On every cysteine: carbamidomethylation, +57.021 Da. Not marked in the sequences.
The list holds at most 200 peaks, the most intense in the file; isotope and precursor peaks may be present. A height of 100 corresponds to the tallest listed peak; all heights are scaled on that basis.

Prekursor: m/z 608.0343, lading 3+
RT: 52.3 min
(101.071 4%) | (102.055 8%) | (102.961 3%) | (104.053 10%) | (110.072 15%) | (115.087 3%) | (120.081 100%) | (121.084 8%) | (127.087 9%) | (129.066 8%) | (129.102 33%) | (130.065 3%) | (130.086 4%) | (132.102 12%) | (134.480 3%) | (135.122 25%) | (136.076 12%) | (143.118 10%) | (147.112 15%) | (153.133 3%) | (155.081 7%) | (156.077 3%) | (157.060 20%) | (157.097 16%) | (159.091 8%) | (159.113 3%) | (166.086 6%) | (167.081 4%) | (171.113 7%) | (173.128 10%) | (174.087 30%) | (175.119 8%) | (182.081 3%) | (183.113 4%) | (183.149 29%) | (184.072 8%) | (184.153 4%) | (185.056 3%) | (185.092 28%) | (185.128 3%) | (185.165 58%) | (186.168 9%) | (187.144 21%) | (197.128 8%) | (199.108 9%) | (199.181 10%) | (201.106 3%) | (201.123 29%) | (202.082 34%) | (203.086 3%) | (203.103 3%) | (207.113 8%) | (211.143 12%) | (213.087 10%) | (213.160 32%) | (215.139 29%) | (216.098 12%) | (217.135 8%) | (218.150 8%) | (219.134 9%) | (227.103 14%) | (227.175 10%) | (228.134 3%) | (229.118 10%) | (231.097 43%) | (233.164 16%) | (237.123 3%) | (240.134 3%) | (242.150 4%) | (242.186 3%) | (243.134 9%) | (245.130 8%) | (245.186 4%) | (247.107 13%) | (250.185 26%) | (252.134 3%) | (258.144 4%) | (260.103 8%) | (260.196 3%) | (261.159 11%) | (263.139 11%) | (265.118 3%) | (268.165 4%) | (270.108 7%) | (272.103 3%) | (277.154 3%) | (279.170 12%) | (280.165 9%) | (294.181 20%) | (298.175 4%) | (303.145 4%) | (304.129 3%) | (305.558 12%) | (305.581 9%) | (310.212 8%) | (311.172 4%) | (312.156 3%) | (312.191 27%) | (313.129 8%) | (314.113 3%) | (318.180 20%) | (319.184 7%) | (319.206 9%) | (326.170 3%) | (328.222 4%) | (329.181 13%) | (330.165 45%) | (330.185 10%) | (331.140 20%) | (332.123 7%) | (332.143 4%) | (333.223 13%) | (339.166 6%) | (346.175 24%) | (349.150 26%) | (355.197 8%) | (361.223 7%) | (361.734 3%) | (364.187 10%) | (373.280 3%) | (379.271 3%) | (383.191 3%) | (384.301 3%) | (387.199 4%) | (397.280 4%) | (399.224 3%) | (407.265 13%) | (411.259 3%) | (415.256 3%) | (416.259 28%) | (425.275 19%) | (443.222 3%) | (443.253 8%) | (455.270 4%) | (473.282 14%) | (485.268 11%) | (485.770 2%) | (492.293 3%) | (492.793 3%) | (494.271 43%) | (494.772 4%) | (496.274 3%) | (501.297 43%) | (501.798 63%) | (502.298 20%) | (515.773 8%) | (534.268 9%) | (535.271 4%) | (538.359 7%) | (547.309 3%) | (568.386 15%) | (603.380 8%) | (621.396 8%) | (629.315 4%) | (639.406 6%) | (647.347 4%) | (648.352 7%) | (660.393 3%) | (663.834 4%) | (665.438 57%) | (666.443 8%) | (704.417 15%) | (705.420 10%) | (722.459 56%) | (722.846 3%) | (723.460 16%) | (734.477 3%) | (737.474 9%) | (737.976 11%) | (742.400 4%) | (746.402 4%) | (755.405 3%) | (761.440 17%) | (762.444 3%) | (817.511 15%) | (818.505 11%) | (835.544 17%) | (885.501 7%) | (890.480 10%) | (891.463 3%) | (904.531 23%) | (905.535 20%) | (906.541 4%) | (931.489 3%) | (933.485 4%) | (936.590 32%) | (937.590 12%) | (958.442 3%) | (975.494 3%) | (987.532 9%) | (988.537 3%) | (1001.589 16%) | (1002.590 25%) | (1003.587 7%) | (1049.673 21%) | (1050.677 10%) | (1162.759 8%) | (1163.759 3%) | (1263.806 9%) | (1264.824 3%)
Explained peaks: 153.133 is y1 +K[Label:13C(6)]; 250.185 is y2 +P; 384.301 is y3 +K[Label:13C(6)]; 568.386 is y5 +PS; 665.438 is y6 +P; 333.223 is y6^2; 722.459 is y7 +G; 361.734 is y7^2; 835.544 is y8 +L; 936.590 is y9 +T; 1049.673 is y10 +I; 1162.759 is y11 +I; 1263.806 is y12 +T; 737.474 is y14^2 +PI; 202.082 is b2 +NS; 349.150 is b3 +F; 135.122 is y1-H2O; 184.072 is b2-H2O; 185.056 is b2-NH3; 331.140 is b3-H2O; 332.123 is b3-NH3; 755.405 is b7-H2O; 174.087 is a2; 252.134 is internal GPP; 268.165 is internal LGP; 294.181 is internal PIT-H2O; 310.212 is internal ITI-H2O; 312.191 is internal PIT; 319.206 is internal PSK[Label:13C(6)]; 328.222 is internal ITI; 339.166 is internal GPPS; 416.259 is internal PPSK[Label:13C(6)]; 425.275 is internal PITI; 538.359 is internal PITII; 639.406 is internal PITIIT; 120.081 is immonium F; 121.084 is immonium F M+1; 203.086 is b2 M+1; 332.143 is b3-H2O M+1; 666.443 is y6 M+1; 723.460 is y7 M+1; 737.976 is y14^2 M+1; 937.590 is y9 M+1; 1050.677 is y10 M+1; 1163.759 is y11 M+1
Matches:
1) NSFPITIITLGPPSK[Label:13C(6)]PK[Label:13C(6)], probability 99%
Elemental formula: C73[13C]12H140N20O23
Monoisotopic mass: 1821.0803 Da
Precursor error: +0.4 ppm
Explained intensity: 32%
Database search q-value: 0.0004
Protein: Titin (Ttn, A2ASS6)
Protein's organism: Mus musculus
Neutral mass: 1821.081 Da
Order not shown by the fragments: N1-S2, P4-I5, P13-S14

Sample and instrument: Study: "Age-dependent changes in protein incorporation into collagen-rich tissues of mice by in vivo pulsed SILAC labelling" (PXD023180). The sample was taken from Mus musculus. Digested with trypsin. Precursors were fragmented using HCD.